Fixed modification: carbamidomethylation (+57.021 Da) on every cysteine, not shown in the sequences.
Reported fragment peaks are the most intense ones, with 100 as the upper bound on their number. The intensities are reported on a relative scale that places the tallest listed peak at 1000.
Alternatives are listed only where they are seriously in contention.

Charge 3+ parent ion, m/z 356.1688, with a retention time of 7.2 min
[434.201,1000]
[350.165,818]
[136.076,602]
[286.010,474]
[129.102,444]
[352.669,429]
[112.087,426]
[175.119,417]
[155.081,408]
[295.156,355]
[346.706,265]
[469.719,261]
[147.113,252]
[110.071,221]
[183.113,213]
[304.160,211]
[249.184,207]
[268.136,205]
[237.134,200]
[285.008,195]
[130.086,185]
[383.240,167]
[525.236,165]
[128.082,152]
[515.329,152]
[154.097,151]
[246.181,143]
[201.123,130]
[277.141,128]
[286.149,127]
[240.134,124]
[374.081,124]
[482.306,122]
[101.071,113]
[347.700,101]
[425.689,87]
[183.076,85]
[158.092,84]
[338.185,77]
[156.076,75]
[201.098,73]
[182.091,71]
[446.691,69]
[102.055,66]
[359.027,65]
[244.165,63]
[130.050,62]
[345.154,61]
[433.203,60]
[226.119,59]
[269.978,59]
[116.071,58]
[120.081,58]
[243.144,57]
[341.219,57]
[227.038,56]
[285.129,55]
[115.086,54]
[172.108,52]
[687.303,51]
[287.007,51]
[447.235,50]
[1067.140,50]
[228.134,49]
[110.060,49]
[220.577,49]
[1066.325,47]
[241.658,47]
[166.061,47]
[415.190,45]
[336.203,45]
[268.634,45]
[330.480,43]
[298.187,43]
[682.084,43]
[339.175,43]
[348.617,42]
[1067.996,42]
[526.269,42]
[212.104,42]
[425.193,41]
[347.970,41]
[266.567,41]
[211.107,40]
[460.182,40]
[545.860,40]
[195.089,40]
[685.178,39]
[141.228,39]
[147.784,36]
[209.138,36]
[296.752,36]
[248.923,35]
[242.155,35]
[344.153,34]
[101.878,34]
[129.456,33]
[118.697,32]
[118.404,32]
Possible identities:
1. QAYDREER - firm, 99%
Mods: none
Theoretical neutral mass: 1065.4839 Da
Explained intensity: 43%
Backbone bonds with an ion: 7 of 7
Precursor neutral mass: 1065.485 Da
Ions assigned: y6++ at 434.201, prec-H2O+++ at 350.165, Y immonium at 136.076, y5++ at 352.669, R-NH3 immonium at 112.087, y1 at 175.119, y4++ at 295.156, y7++ at 469.719, y2 at 304.160, y2-H2O at 286.149, a1 at 101.071, y6-NH3++ at 425.689, b2-NH3 at 183.076, y1-NH3 at 158.092, b2-H2O at 182.091, b7++ at 446.691, E immonium at 102.055, b3-H2O at 345.154, y3 at 433.203, a2 at 172.108, y5-NH3 at 687.303, y3-H2O at 415.190, y6-H2O++ at 425.193, b4-H2O at 460.182, y5-NH3++ at 344.153

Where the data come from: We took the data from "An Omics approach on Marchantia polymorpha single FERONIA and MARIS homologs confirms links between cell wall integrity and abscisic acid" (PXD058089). Species: Marchantia polymorpha. Sample details: run type: fraction series; material: thallus with rhizoids; pooled conditions: Tak-1, Tak-2, Mpfer-1, Mpmri-1; extract: strong cation exchange fractionation; fraction: SCX fraction 8. Protein cleavage by trypsin. Acquisition: HCD on Q Exactive Plus.